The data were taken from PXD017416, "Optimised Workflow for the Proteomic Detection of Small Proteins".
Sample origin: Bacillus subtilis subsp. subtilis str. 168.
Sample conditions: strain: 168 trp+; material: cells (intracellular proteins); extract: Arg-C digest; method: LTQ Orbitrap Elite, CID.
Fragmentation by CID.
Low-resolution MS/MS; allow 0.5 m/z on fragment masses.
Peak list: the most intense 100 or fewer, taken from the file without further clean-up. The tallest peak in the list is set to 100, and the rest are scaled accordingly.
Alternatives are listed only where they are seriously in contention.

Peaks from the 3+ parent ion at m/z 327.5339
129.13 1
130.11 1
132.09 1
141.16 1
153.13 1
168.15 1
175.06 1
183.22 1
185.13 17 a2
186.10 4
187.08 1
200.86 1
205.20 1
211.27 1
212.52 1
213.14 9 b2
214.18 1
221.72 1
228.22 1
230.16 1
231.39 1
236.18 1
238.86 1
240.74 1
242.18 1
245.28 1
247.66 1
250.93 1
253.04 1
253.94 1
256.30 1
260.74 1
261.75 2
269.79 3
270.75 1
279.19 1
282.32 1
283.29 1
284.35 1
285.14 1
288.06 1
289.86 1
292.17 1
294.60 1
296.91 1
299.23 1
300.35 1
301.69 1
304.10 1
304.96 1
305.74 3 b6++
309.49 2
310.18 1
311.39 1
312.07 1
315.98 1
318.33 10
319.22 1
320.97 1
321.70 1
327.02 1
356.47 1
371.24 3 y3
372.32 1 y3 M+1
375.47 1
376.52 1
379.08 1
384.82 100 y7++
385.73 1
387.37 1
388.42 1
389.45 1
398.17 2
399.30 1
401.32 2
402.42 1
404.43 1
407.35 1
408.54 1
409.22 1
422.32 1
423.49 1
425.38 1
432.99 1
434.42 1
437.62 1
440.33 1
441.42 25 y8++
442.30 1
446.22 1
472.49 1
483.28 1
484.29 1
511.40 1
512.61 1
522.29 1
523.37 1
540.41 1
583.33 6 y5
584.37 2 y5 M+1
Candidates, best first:
1) VIGKPDPVR [99%]
Modified residues: none | Monoisotopic mass: 979.5815 Da | Explained intensity: 76% | Backbone bonds with an ion: 4 of 8 | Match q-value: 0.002 | Source protein: Acetyl-coenzyme A synthetase (acsA, P39062) | Protein positions: 487-495 | Organism: Bacillus subtilis | Observed mass: 979.580 Da | Peptide ends: one end was not made by the enzyme | Order not shown by the fragments: G3-K4, P5-D6, P7-R9